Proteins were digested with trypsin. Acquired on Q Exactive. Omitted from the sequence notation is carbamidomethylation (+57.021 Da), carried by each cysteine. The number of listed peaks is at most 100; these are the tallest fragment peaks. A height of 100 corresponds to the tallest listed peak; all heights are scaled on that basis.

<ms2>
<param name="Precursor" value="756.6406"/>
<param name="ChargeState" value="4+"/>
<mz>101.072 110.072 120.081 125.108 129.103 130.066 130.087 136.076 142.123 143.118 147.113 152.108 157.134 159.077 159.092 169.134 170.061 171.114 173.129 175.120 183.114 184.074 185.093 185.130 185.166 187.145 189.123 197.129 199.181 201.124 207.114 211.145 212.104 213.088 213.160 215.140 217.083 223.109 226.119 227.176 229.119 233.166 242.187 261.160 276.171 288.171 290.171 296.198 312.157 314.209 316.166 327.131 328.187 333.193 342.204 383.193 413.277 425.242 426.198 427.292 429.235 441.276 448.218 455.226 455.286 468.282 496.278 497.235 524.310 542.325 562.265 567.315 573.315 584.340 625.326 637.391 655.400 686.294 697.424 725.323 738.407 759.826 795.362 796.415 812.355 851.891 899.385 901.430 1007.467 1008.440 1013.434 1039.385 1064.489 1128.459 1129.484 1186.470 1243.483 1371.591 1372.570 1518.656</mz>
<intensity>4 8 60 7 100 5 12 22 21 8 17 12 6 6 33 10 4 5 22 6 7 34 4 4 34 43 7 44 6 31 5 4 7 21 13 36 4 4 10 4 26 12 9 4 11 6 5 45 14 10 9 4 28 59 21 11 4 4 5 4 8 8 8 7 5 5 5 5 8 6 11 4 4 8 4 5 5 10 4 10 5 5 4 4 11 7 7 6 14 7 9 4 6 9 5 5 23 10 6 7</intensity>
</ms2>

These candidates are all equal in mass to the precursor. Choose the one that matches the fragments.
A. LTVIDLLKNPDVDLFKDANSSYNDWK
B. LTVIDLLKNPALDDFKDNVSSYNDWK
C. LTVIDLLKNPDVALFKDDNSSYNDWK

The answer is LTVIDLLKNPDVALFKDDNSSYNDWK, option C.

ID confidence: 99%
Peak assignments: 147.113: y1 +K, 333.193: y2 +W, 448.218: y3 +D, 562.265: y4 +N, 725.323: y5 +Y, 812.355: y6 +S, 899.385: y7 +S, 1013.434: y8 +N, 1128.459: y9 +D, 1243.483: y10 +D, 1371.591: y11 +K, 686.294: y11^2+, 1518.656: y12 +F, 759.826: y12^2+, 851.891: y14^2+ +AL, 901.430: y15^2+ +V, 1007.467: y17^2+ +PD, 1064.489: y18^2+ +N, 215.140: b2 +LT, 314.209: b3 +V, 427.292: b4 +I, 542.325: b5 +D, 655.400: b6 +L, 129.103: y1-18, 130.087: y1-17, 316.166: y2-17, 197.129: b2-18, 296.198: b3-18, 524.310: b5-18, 637.391: b6-18, 187.145: a2, 143.118: int VA-28, 157.134: int AL-28, 171.114: int VA, 173.129: int TV-28, 183.114: int TV-18, 185.093: int PD-28, 185.130: int AL, 185.166: int VI-28, 199.181: int LL-28, 201.124: int TV, 212.104: int NP, 213.088: int PD, 213.160: int VI, 227.176: int LL, 229.119: int ID, 233.166: int LF-28, 242.187: int LK, 261.160: int LF, 276.171: int FK, 312.157: int PDV, 327.131: int NPD, 328.187: int VID, 342.204: int IDL, 383.193: int PDVA, 426.198: int NPDV, 429.235: int TVID, 455.226: int KNPD, 455.286: int IDLL, 496.278: int PDVAL, 120.081: imm(F), 136.076: imm(Y), 159.092: imm(W)